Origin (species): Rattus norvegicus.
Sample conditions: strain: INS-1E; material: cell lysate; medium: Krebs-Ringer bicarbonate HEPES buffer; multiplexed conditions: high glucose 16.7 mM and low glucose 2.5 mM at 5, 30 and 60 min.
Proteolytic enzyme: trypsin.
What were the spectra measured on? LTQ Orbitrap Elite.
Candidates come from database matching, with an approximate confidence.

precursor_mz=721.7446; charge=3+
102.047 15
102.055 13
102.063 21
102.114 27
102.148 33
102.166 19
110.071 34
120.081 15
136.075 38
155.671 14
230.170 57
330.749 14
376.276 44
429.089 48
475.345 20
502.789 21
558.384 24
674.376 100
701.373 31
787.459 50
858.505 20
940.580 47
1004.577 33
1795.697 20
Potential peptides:
1. (+229.16)-EMALLATSLPDGIM(+15.99)VK(+229.16) - 0.90
Formula: C90[13C]8H169N19[15N]2O28S2
Calculated monoisotopic mass: 2162.2096 Da
Precursor error: +1.1 ppm
Explained intensity: 50%
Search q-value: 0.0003
Protein: (E3-independent) E2 ubiquitin-conjugating enzyme (Ube2o, A0A8I6A0W6)
Location: 961-976
Taxon: Rattus norvegicus
Observed mass: 2162.212 Da
Stretches of unproven order: E1-L4, T7-L9, P10-M14
Peak assignments:
102.047 15 ?
102.055 13 Imm-E
102.063 21 ?
102.114 27 ?
102.148 33 ?
102.166 19 ?
110.071 34 ?
120.081 15 ?
136.075 38 ?
155.671 14 ?
230.170 57 whole tag
330.749 14 ?
376.276 44 y1
429.089 48 ?
475.345 20 y2
502.789 21 y7(2+)
558.384 24 y3-64
674.376 100 b4
701.373 31 ?
787.459 50 b5
858.505 20 b6
940.580 47 ?
1004.577 33 y7
1795.697 20 ?